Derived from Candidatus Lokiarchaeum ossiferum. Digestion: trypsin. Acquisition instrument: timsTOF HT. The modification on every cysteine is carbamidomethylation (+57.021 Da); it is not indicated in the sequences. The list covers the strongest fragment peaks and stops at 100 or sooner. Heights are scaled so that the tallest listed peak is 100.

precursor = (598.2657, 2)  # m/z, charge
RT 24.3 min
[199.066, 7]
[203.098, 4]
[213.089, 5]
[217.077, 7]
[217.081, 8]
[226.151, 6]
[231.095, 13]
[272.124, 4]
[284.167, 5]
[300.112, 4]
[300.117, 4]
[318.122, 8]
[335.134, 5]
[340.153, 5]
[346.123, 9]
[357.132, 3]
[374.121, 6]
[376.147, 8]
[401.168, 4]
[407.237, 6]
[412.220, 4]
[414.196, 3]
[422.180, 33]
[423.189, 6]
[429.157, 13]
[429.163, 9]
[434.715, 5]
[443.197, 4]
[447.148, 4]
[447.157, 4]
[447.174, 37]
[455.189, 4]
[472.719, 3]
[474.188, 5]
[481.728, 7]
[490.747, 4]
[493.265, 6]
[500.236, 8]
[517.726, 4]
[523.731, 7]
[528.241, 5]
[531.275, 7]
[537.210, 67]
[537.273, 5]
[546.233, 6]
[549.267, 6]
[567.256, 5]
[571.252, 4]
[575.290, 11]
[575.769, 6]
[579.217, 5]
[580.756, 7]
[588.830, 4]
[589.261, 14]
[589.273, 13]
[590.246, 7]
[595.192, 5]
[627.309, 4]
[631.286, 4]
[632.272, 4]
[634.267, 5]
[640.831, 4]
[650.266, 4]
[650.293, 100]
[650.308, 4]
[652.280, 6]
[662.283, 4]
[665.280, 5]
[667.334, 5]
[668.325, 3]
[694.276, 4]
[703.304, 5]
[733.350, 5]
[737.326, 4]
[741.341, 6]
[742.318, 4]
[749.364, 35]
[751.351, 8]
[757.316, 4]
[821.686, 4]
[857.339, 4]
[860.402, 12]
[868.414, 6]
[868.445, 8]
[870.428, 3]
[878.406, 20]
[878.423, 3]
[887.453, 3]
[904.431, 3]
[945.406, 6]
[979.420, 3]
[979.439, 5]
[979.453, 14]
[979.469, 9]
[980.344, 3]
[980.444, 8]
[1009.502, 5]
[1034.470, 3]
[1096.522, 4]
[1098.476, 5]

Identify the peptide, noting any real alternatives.
TDTEVLDSCR
Chance of being right: 0.99

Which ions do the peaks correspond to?
y3 (422.18) | y4 (537.21) | y5 (650.29) | y6 (749.36) | y7 (878.41) | y8 (979.45) | b2 (217.08) | b4 (447.17) | y2-NH3 (318.12) | y7-H2O (860.40) | b3-H2O (300.12) | b4-H2O (429.16) | p-H2O++ (589.26) | internal DTE (346.12)

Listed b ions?
b2 and b4.

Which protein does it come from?
CTCHY-type domain-containing protein (NEF87_002487, A0ABY6HRR0), residues 94 to 103.

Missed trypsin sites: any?
No.

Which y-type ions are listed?
y3, y4, y5, y6, y7 and y8.